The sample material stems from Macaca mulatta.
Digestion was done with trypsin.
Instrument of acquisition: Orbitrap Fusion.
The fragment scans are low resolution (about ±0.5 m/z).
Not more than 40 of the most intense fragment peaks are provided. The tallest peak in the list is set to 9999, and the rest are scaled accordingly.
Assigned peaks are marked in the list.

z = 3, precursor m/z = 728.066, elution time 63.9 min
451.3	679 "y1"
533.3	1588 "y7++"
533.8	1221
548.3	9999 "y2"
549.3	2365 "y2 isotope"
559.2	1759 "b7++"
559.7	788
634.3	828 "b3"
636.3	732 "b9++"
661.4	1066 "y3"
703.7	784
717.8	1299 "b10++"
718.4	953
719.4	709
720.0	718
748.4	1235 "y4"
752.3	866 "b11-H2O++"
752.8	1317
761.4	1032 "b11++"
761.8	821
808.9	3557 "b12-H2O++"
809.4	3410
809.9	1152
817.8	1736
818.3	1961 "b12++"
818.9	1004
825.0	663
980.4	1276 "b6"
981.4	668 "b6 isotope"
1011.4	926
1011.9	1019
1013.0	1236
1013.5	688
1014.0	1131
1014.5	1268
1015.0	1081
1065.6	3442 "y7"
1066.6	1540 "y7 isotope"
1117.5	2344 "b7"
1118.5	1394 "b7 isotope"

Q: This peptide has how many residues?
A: Number of residues: 14.

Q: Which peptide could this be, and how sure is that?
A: [TMTpro]-TVEVSC[Carbamidomethyl]HPGYSLPK[TMTpro] - confident, 99%

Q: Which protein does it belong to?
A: Complement factor H (CFH, H9H3P6), residues 411 to 424; the same sequence is also encoded elsewhere (other genes: 2).

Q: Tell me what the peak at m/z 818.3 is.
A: The peak at m/z 818.3 belongs to b12++, i.e. the first 12 residues (TVEVSCHPGYSL), charge 2+.

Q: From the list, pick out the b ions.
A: b3, b6, b7, b9, b10, b11 and b12.

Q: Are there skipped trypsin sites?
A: Missed sites: 0.